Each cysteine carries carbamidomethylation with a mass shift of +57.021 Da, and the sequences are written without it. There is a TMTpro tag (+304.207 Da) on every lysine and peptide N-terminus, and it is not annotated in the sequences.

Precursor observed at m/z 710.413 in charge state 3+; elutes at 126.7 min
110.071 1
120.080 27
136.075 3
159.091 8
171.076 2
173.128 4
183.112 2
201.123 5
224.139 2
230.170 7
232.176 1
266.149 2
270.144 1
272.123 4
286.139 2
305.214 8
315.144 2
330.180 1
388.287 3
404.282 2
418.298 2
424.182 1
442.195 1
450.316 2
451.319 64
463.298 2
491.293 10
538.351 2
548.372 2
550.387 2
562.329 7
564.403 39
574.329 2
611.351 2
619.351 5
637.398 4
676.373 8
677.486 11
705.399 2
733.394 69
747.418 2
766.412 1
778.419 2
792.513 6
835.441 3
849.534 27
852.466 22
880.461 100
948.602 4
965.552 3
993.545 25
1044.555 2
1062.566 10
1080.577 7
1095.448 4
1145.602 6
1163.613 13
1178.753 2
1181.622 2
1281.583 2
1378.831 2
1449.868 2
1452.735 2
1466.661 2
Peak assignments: 451.32 y1 +K | 564.40 y2 +L | 677.49 y3 +L | 792.51 y4 +D | 849.53 y5 +G | 948.60 y6 +V | 491.29 b1 +W | 562.33 b2 +A | 619.35 b3 +G | 676.37 b4 +G | 733.39 b5 +G | 880.46 b6 +F | 993.55 b7 +L | 1080.58 b8 +S | 1181.62 b9 +T | 1452.74 b12 +VGD | 1378.83 y10-18 | 1062.57 b8-18 | 1163.61 b9-18 | 463.30 a1 | 705.40 a5 | 852.47 a6 | 965.55 a7 | 173.13 int(LS-28) | 183.11 int(LS-18) | 201.12 int(LS) | 272.12 int(VGD) | 286.14 int(GDL) | 120.08 immonium F | 159.09 immonium W | 305.21 whole tag
Putative peptide: WAGGGFLSTVGDLLK (99%)
Modified residues: only the fixed ones | Monoisotopic mass: 2128.2178 Da | Bond coverage: 14 of 14 | Protein match: Serine beta-lactamase-like protein LACTB, mitochondrial (Lactb, Q9EP89) | Species: Mus musculus

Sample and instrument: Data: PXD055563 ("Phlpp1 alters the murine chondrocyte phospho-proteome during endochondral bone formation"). The sample was obtained from Mus musculus. The sample: material: chondrocytes; extract: total protein (unenriched); fraction: 10. The digesting enzyme was trypsin. Instrument for these spectra: Orbitrap Fusion Lumos.